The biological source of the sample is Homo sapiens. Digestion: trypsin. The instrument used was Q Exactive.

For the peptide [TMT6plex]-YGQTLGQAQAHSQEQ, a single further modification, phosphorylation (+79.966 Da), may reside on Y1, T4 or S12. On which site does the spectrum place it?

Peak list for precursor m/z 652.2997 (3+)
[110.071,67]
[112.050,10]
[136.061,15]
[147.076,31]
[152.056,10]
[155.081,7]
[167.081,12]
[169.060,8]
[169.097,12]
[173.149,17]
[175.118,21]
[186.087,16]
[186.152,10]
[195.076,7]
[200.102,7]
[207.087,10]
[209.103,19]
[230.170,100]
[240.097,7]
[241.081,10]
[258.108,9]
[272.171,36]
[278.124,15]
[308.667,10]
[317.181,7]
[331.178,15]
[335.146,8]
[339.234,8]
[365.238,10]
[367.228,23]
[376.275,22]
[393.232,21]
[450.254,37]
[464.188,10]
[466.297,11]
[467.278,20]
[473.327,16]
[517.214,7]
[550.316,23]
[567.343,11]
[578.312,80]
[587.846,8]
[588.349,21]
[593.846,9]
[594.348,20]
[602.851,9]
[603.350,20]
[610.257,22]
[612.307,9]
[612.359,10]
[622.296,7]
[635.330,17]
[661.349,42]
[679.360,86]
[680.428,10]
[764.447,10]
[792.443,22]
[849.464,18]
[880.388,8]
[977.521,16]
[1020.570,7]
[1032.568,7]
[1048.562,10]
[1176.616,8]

S12 carries the modification: [TMT6plex]-YGQTLGQAQAHS[Phospho]QEQ. The signal assigned to b4 at 679.360, b5 at 792.443 and b6 at 849.464 is compatible with S12 and not with T4. ion(s): b2 at 450.254, b3 at 578.312 and b4 at 679.360 | fits: S12 | does not fit: Y1.

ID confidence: 0.99
Assignments: 110.071 is immonium H | 147.076 is y1 | 186.087 is int. GQ | 200.102 is int. QA | 209.103 is int. AH | 230.170 is whole tag | 258.108 is y2-H2O | 365.238 is a1 | 393.232 is b1 | 450.254 is b2 | 550.316 is a3 | 578.312 is b3 | 610.257 is y5-H3PO4 | 661.349 is b4-H2O | 679.360 is b4 | 764.447 is a5 | 792.443 is b5 | 849.464 is b6 | 880.388 is y8-H3PO4 | 977.521 is b7 | 1020.570 is a8 | 1048.562 is b8 | 1176.616 is b9